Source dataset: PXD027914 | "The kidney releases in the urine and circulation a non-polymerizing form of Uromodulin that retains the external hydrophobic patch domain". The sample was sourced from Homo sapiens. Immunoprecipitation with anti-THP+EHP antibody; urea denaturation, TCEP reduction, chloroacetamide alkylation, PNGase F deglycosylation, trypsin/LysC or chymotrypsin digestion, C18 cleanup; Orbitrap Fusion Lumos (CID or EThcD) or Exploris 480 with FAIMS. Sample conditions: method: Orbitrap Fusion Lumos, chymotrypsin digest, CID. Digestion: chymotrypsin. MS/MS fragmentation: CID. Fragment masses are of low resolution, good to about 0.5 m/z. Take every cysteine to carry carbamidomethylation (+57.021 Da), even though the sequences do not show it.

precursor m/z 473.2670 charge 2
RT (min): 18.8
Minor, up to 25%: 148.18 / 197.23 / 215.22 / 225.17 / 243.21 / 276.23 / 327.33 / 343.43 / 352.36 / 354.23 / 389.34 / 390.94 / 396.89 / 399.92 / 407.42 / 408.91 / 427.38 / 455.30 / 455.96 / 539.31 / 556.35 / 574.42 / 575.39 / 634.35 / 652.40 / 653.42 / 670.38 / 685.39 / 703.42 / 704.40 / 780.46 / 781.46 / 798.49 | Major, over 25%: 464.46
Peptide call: ELEGKIKE (very high, 99%)
Modified residues: none
Calculated mass: 944.5179 Da
Mass error: +1.7 ppm
Explained intensity: 81%
Backbone bonds with an ion: 6 of 7
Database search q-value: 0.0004
Protein: Keratin, type I cytoskeletal 10 (KRT10, P13645)
Protein's organism: Homo sapiens
Observed mass: 944.519 Da
Residues the ladder does not order: G4-K5
Peak identities: {"y1": 148.18, "a2": 215.22, "b2-H2O": 225.17, "y2": 276.23, "y6-H2O²⁺": 343.43, "y3": 389.34, "y7²⁺": 408.91, "prec-H2O²⁺": 464.46, "y5": 574.42, "y5 iso1": 575.39, "b6-H2O": 652.40, "y6": 703.42, "y6 iso1": 704.40, "b7-H2O": 780.46}